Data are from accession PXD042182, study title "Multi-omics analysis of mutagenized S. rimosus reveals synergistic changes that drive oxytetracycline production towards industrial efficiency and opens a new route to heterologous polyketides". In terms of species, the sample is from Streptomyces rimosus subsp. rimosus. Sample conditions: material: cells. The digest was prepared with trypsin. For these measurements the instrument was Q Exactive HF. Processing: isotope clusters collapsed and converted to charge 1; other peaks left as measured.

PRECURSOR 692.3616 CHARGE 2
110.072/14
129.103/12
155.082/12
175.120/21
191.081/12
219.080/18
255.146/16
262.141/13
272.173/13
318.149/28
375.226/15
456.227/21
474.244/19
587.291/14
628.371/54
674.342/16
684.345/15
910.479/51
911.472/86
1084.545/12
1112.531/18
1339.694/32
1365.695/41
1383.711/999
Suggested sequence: GPYRPGTPSQAPR
Estimated confidence: 0.90
Elemental formula: C60H94N20O18 | Calculated mass: 1382.7055 Da | From protein: Nitrate reductase-like protein NarX (narX4, A0ABY3YTG1) | Protein positions: 230-242 | Observed mass: 1382.709 Da | Stretches of unproven order: G1-P2, P5-A11
Explained peaks:
110.072/14 <?>
129.103/12 <?>
155.082/12 <b(2)>
175.120/21 <y(1)>
191.081/12 <?>
219.080/18 <?>
255.146/16 <y(2)-NH3>
262.141/13 <?>
272.173/13 <y(2)>
318.149/28 <b(3)>
375.226/15 <?>
456.227/21 <?>
474.244/19 <b(4)>
587.291/14 <?>
628.371/54 <?>
674.342/16 <?>
684.345/15 <?>
910.479/51 <y(9)>
911.472/86 <?>
1084.545/12 <?>
1112.531/18 <?>
1339.694/32 <?>
1365.695/41 <?>
1383.711/999 <p>